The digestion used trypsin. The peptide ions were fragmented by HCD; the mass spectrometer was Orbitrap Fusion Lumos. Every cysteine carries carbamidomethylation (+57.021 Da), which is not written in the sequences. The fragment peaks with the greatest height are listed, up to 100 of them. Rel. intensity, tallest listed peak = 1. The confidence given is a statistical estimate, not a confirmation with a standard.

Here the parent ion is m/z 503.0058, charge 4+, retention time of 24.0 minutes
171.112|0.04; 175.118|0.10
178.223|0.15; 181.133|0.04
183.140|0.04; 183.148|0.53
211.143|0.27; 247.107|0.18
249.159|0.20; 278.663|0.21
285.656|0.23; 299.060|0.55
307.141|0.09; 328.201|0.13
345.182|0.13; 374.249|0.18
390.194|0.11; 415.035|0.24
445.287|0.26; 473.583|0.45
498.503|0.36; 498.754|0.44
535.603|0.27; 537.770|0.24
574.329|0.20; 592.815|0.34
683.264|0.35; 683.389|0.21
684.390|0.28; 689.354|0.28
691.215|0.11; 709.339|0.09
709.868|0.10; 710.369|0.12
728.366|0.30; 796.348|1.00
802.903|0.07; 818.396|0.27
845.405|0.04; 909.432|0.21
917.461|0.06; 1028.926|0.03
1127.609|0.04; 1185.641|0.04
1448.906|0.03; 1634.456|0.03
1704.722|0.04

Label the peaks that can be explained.
y1 +R 175.12, y3 +AK 374.25, y4 +A 445.29, y5 +E 574.33, y6 +D 689.35, y6++ 345.18, y7 +E 818.40, y8 +V 917.46, y10 +PL 1127.61, y11++ +G 592.82, y13++ +PH 709.87, y13+++ 473.58, y15++ +GE 802.90, y15+++ 535.60, y5-H2O++ 278.66, b10-H2O++ 537.77, b13-H2O++ 709.34, b17-NH3++ 909.43, prec-H2O++++ 498.50, prec-NH3++++ 498.75, int. LG 171.11, int. PL-CO 183.15, int. PL 211.14, y13++ isotope 710.37

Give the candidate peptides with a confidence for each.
{"QYLGEPHGPLVEDEAAKR": 0.99}

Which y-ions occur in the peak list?
y1, y3, y4, y5, y6, y7, y8, y10, y11, y13 and y15.

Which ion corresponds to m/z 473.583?
m/z 473.583 is y13+++: the last 13 residues (PHGPLVEDEAAKR), charge 3+.